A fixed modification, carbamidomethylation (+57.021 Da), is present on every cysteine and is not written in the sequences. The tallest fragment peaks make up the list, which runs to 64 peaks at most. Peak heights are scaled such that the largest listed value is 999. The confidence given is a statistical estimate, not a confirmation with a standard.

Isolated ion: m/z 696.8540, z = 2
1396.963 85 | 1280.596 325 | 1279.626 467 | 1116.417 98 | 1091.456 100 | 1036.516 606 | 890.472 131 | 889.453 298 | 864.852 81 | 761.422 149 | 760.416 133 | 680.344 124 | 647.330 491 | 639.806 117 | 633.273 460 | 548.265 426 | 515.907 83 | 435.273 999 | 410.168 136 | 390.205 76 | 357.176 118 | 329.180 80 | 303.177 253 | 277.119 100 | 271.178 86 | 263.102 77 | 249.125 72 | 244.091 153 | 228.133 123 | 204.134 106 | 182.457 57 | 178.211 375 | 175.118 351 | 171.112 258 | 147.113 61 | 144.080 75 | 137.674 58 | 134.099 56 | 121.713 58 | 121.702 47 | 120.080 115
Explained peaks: imm. F 120.080; y1 147.113; b2 171.112; y2 204.134; b3 228.133; internal-GGE 244.091; a4 329.180; b4 357.176; y5 548.265; y6 647.330; y7 760.416; y8 889.453; y9 1036.516; y12 1279.626
First choice: IGGEFELVNTEGK (99%)
Modifications: none
Mass error: +0.1 ppm
Explained intensity: 43%
Bonds covered: 10 of 12
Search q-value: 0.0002
Protein: Protein SCO1 homolog, mitochondrial (LOC113497771, A0A7E5VYT7)
Protein's organism: Trichoplusia ni
Observed mass: 1391.693 Da
Order taken from the database: N9-E11

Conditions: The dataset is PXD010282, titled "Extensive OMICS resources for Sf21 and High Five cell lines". Species in the dataset: Spodoptera frugiperda and Trichoplusia ni. Sample details: strain: High Five; material: cells; extract: tryptic peptides, high pH reversed-phase prefractionated; method: MaxQuant Andromeda peak list, HCD FTMS. The protease here was trypsin. Note that fragments of known charge are reported as if singly charged.